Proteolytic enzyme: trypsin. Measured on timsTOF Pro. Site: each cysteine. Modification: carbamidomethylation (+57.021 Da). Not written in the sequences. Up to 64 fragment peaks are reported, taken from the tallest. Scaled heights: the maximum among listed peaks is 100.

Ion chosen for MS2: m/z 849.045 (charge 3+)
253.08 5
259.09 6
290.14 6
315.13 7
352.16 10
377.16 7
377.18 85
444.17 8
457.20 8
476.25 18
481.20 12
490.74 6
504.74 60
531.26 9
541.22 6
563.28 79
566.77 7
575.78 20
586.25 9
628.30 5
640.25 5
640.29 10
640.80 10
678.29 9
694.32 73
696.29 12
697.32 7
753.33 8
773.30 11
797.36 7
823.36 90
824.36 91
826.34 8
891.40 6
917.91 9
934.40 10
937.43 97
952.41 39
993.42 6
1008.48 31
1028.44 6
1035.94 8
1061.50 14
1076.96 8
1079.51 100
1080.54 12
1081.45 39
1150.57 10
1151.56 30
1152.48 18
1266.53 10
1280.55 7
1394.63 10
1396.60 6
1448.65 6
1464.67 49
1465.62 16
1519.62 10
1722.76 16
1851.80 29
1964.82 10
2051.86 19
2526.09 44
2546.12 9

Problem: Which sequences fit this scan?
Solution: DHVESQGAIAAAENAEEEMSVSDR
ID confidence: 99%

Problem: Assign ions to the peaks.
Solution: 290.14 [y2]; 315.13 [int AEN]; 352.16 [b3]; 377.16 [b7++]; 377.18 [y3]; 444.17 [int ENAE]; 476.25 [y4]; 481.20 [b4]; 504.74 [b10++]; 541.22 [y9++]; 563.28 [y5]; 566.77 [b12-H2O++]; 575.78 [b12++]; 640.29 [b13++]; 678.29 [b6-H2O]; 694.32 [y6]; 696.29 [b6]; 697.32 [b14++]; 753.33 [b7]; 797.36 [b16++]; 823.36 [y7]; 824.36 [b8]; 934.40 [y8-H2O]; 937.43 [b9]; 952.41 [y8]; 1008.48 [b10]; 1061.50 [b11-H2O]; 1079.51 [b11]; 1081.45 [y9]; 1150.57 [b12]; 1152.48 [y10]; 1266.53 [y11]; 1464.67 [b15]; 1519.62 [y14-H2O]; 1722.76 [b17]; 1851.80 [b18]; 1964.82 [b19-H2O]; 2051.86 [b20-H2O]

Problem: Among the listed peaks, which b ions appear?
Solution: b3, b4, b6, b7, b8, b9, b10, b11, b12, b13, b14, b15, b16, b17 and b18.

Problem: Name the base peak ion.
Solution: m/z 1079.51 = b11; the first 11 residues (DHVESQGAIAA), charge 1+.